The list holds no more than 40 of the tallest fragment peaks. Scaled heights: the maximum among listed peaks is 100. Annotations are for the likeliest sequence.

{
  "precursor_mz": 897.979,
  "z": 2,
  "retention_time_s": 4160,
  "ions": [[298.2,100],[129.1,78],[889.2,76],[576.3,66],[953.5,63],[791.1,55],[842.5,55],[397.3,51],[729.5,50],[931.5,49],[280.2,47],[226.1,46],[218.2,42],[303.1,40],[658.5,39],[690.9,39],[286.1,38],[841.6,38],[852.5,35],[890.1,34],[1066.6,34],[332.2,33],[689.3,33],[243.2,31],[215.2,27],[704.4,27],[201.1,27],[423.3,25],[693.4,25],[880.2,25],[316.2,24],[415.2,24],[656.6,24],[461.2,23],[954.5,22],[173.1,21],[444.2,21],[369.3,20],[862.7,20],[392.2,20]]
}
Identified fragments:
215.2 → b2
218.2 → y2
298.2 → b3-H2O
316.2 → b3
332.2 → y3
397.3 → b4-H2O
415.2 → b4
444.2 → y4-NH3
461.2 → y4
576.3 → y5
658.5 → b6
689.3 → y6
690.9 → y12 2+
729.5 → b7
791.1 → y14 2+
841.6 → y15 2+
842.5 → b8
852.5 → y7
889.2 → prec-H2O 2+
953.5 → y8
954.5 → y8 iso1
1066.6 → y9
Candidates, best first:
1) ITTVKDAITYIDENKA (99%)
Modifications: none; Elemental formula: C79H131N19O28; Calculated mass: 1793.9411 Da; Explained intensity: 61%; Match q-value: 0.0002; Observed mass: 1793.943 Da; Residues whose order the peaks leave open: K5-D6, K15-A16

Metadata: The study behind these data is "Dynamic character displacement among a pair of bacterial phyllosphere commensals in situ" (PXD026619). The study covers Rhizobium sp. Leaf68 and Sphingomonas sp. Leaf257. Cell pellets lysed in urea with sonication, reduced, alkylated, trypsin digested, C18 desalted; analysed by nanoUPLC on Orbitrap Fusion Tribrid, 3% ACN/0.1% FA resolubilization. Digestion was done with trypsin. The instrument in this experiment was Orbitrap Fusion; ions were fragmented by HCD. Fragment m/z values are accurate only to about 0.5.